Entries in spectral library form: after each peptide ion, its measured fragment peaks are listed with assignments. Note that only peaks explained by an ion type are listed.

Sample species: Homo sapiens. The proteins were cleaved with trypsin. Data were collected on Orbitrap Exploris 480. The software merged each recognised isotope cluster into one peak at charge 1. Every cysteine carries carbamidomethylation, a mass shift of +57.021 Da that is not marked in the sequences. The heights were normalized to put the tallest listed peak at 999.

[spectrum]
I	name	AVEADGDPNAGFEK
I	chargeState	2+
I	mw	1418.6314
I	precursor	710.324
m/z | rel_int | Ion
120.0816 | 29 | imm(F)
143.1179 | 512 | a2
147.1127 | 53 | y1
171.1127 | 493 | b2
173.0918 | 38 | int. EA-CO
183.0764 | 58 | int. EA-H2O
201.0878 | 44 | int. EA
229.1184 | 38 | int. VE
276.1569 | 30 | y2
288.0815 | 60 | int. DGD
298.1041 | 86 | int. EAD-H2O
300.1552 | 205 | b3
316.1142 | 37 | int. EAD
371.1944 | 40 | b4
381.6949 | 40 | y7(2+)
480.2443 | 117 | y4
486.2219 | 38 | b5
551.2820 | 98 | y5
701.3151 | 31 | precursor-H2O(2+)
745.3561 | 31 | y7-NH3
762.3778 | 999 | y7
877.4074 | 37 | y8
934.4268 | 368 | y9
1049.4576 | 402 | y10
1120.4930 | 398 | y11
1231.5167 | 81 | y12-H2O
1249.5312 | 183 | y12
Certainty: 99%